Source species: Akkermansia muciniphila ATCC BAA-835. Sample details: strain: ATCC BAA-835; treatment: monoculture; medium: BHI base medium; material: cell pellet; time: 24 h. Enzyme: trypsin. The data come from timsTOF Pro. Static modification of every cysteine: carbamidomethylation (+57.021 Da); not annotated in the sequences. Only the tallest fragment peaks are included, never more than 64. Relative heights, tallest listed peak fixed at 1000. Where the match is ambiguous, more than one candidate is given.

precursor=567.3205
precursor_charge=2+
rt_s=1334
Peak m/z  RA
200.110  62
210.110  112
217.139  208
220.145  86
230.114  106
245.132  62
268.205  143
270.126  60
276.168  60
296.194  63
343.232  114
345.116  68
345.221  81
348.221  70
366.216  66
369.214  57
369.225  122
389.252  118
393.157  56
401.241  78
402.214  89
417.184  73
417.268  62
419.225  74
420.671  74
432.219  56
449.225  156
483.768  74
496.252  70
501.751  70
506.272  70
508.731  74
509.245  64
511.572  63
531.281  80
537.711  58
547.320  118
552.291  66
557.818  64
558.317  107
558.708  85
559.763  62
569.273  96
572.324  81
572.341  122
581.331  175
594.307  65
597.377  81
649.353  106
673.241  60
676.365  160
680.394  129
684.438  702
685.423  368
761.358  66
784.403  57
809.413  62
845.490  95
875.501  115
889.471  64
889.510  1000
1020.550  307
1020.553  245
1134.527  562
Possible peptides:
1. IMGFLNLTPK	90%
Mods: none | Calculated monoisotopic mass: 1132.6315 Da | Precursor mass error: -4.4 ppm | Share of listed intensity explained: 28% | Cleavages seen: 4 of 9 | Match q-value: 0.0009 | Protein's organism: Akkermansia muciniphila | Residues whose order the peaks leave open: G3-F4, N6-K10
Assignments: y8 889.510, y6 685.423, y9 1020.553, a2 217.139, b4 449.225, y5 572.341, prec-18^2 558.317, b2 245.132